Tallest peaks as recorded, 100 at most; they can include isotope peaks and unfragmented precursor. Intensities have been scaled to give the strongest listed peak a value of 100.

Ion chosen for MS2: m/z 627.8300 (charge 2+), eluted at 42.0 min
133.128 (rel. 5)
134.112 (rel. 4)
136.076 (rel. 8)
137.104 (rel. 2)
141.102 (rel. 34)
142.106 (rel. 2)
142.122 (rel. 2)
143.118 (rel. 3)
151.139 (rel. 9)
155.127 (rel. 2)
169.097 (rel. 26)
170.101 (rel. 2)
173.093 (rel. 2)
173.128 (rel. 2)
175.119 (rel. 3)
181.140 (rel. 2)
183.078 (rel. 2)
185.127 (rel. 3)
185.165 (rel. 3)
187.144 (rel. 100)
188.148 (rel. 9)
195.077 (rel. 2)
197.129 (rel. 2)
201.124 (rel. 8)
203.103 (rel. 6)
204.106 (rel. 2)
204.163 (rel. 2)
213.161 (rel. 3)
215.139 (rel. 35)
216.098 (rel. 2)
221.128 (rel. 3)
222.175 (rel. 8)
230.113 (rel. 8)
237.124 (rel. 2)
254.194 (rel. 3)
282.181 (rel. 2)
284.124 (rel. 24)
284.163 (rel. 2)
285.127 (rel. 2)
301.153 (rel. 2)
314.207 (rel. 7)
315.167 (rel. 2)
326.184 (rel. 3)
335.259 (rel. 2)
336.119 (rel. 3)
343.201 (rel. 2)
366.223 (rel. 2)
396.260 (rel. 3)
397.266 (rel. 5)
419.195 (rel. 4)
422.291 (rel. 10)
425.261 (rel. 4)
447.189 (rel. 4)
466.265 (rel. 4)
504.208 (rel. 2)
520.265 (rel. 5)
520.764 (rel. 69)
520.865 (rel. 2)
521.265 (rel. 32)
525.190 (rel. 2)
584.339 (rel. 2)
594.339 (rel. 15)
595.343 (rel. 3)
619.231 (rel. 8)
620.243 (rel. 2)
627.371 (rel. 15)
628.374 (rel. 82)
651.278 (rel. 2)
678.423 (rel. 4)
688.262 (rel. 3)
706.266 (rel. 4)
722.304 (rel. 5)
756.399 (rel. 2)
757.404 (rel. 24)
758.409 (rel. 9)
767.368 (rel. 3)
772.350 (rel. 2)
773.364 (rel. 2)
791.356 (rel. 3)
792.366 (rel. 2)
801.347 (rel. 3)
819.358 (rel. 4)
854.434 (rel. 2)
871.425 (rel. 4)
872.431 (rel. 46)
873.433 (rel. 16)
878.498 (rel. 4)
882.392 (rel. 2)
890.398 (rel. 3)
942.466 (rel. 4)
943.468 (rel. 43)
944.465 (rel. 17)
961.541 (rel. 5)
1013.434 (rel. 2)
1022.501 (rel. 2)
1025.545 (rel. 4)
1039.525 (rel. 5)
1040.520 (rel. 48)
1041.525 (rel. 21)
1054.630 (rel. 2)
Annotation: y1-H2O = 133.128, y1-NH3 = 134.112, imm. Y = 136.076, internal PA-CO = 141.102, internal PA-CO iso1 = 142.106, y1 = 151.139, internal PA = 169.097, internal PA iso1 = 170.101, internal SL-CO = 173.128, internal LA = 185.127, a2 = 187.144, a2 iso1 = 188.148, b2-H2O = 197.129, internal SL = 201.124, y2-H2O = 204.163, b2 = 215.139, y2 = 222.175, internal LPA = 282.181, internal PAD = 284.124, internal PAD iso1 = 285.127, y3 = 335.259, internal DYG = 336.119, y4 = 422.291, internal PADY = 447.189, internal PADYG = 504.208, y10^2+ = 520.764, y10^2+ iso1 = 521.265, y6 = 594.339, y6 iso1 = 595.343, y7 = 757.404, y7 iso1 = 758.409, y8 = 872.431, y8 iso1 = 873.433, y9 = 943.468, y9 iso1 = 944.465, y10-H2O = 1022.501, y10 = 1040.520, y10 iso1 = 1041.525
Possible sequences: {"TLPADYGDSLAK(+4)": "secure"}
Mods: a SILAC label on K12
Formula: C55H83[2H]4N13O20
Precursor mass error: +1.0 ppm
Matched intensity: 70%
Bond coverage: 9 of 11
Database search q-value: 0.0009
Protein's organism: Homo sapiens
Observed mass: 1253.645 Da
Stretches of unproven order: T1-L2, G7-D8

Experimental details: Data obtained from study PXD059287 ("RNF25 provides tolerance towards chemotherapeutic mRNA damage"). Origin (species): Homo sapiens. Sample details: strain: HAP1; material: cells; dose: 5 µM; time: 4 hours; extract: diGly (ubiquitin remnant) peptide enrichment. enzyme=trypsin. The spectra come from Q Exactive Plus, and fragmentation was by HCD.